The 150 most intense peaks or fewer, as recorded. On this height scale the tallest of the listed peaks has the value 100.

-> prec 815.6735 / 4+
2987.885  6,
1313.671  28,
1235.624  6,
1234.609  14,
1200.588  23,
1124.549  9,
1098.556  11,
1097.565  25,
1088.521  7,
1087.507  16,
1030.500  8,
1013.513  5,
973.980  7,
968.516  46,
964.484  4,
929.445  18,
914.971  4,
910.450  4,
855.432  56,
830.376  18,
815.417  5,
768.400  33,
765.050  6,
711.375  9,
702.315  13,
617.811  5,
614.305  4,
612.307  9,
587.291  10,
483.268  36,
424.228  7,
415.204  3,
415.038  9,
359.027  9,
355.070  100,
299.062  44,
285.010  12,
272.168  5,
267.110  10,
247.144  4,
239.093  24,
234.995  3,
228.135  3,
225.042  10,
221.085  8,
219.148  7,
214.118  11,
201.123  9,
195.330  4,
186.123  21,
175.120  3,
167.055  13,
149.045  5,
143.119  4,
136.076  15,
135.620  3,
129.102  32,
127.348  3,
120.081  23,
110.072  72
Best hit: RN[Ammonia-loss]GLYDQVTGILKEEGAVVHELSGVEPNPR - leaning, 70%
Precursor neutral mass: 3258.665 Da
Marked peaks: 175.120 is y1 | 272.168 is y2 | 483.268 is y4 | 612.307 is y5 | 711.375 is y6 | 768.400 is y7 | 855.432 is y8 | 968.516 is y9 | 1097.565 is y10 | 1234.609 is y11 | 617.811 is y11++ | 973.980 is y18++ | 424.228 is b4 | 587.291 is b5 | 702.315 is b6 | 830.376 is b7 | 929.445 is b8 | 1030.500 is b9 | 1087.507 is b10 | 1200.588 is b11 | 1313.671 is b12 | 1013.513 is b19++ | 201.123 is int. VT | 228.135 is int. QV | 110.072 is imm(H) | 136.076 is imm(Y)

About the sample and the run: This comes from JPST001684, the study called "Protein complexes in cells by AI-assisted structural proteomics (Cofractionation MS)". Species of origin: Bacillus subtilis subsp. subtilis str. 168. Recorded for this sample: strain: 168. The proteins had been digested by trypsin. The peptides were measured on Q Exactive.